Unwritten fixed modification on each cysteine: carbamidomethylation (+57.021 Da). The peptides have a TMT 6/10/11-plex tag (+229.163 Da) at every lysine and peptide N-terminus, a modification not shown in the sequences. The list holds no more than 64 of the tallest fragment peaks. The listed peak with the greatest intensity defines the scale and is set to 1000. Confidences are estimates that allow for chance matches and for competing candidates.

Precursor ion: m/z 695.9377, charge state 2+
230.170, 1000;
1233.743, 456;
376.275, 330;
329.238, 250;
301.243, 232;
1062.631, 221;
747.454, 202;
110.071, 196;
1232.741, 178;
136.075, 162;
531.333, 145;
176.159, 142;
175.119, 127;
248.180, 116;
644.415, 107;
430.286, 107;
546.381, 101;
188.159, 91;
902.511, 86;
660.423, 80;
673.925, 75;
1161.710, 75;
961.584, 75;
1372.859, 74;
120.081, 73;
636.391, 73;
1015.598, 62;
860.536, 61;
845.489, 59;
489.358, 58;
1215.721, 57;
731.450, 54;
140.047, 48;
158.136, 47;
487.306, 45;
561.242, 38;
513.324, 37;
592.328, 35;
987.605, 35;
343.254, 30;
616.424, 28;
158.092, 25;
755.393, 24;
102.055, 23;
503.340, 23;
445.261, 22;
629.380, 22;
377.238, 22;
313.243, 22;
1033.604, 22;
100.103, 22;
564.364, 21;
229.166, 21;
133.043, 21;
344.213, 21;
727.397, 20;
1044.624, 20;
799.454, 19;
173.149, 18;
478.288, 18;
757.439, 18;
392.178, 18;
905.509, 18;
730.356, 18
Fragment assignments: 376.275 [y1]; 489.358 [y2]; 546.381 [y3]; 660.423 [y4]; 747.454 [y5]; 860.536 [y6]; 961.584 [y7]; 1062.631 [y8]; 329.238 [b1]; 430.286 [b2]; 531.333 [b3]; 644.415 [b4]; 731.450 [b5]; 845.489 [b6]; 902.511 [b7]; 1015.598 [b8]; 1044.624 [y8-H2O]; 513.324 [b3-H2O]; 301.243 [a1]; 503.340 [a3]; 616.424 [a4]; 987.605 [a8]; 230.170 [intact tag]
ID: VTTLSNGLK, 0.99
Mods: only the fixed ones | Error: +0.8 ppm | Cleavages seen: 8 of 8 | Protein: Mitochondrial-processing peptidase subunit beta (NEMVEDRAFT_v1g168160, A7S9Y6) | Species: Nematostella vectensis | Order taken from the database: none

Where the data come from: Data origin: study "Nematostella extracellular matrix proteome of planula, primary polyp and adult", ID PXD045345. Sample from Nematostella vectensis. Sample details: material: decellularized mesoglea (extracellular matrix). Protease used: trypsin. Measurements were performed with Q Exactive as the instrument.